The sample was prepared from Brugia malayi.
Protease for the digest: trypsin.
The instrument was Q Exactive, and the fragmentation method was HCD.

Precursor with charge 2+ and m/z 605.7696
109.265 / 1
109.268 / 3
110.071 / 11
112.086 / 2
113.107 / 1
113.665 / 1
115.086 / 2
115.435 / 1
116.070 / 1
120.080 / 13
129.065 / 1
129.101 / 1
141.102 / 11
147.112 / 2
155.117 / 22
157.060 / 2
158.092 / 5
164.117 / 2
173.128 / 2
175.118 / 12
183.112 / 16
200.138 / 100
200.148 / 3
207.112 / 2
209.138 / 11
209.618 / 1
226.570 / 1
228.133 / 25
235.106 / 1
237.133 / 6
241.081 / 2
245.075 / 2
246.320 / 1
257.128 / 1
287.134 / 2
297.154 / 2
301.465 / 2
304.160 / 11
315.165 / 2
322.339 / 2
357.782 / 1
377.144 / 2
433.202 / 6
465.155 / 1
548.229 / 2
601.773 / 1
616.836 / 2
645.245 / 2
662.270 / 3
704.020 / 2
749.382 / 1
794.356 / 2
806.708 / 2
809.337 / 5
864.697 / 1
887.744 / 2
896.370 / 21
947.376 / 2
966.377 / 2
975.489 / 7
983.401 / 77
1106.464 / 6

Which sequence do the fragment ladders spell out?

The precursor's neutral mass is 1209.525 Da, given m/z 605.7696 and charge 2+.

y ladder (C-terminus first), start = water + proton (19.018):
y1 175.118: +156.100 = R
y2 304.160: +129.042 = E
y3 433.202: +129.042 = E
y4 548.229: +115.027 = D
y5 662.270: +114.041 = N
y6 809.337: +147.067 = F
y7 896.370: +87.033 = S
y8 983.401: +87.031 = S
Mass difference, last y ion to MH+: 227.13 = a gap, perhaps A + R, or L/I + N, or Q + V

Stepping through the b ions from the N-terminus, beginning from a proton (1.007):
b2 228.133: +227.126 = a gap, perhaps A + R, or L/I + N, or Q + V
b3 315.165: +87.032 = S

Putting the steps together: {227.126}SSFNDEER. This is not a full sequence.

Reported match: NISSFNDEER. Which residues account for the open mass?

NI weighs 227.127, for the gap of 227.126.
Its calculated mass is 1209.526 Da, and the precursor gives 1209.525.

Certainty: 0.99
Peak labels: y1+ = 175.118, y2+ = 304.160, y3+ = 433.202, y4+ = 548.229, y5+ = 662.270, y6+ = 809.337, y7+ = 896.370, y8+ = 983.401, b2+ = 228.133, b3+ = 315.165, y1-NH3+ = 158.092, y2-NH3+ = 287.134, y5-NH3+ = 645.245, y8-NH3+ = 966.377, b3-H2O+ = 297.154, a2+ = 200.138, int SF-CO = 207.112, int SF = 235.106, int DE = 245.075, int FND = 377.144, imm R-NH3 = 112.086, imm F = 120.080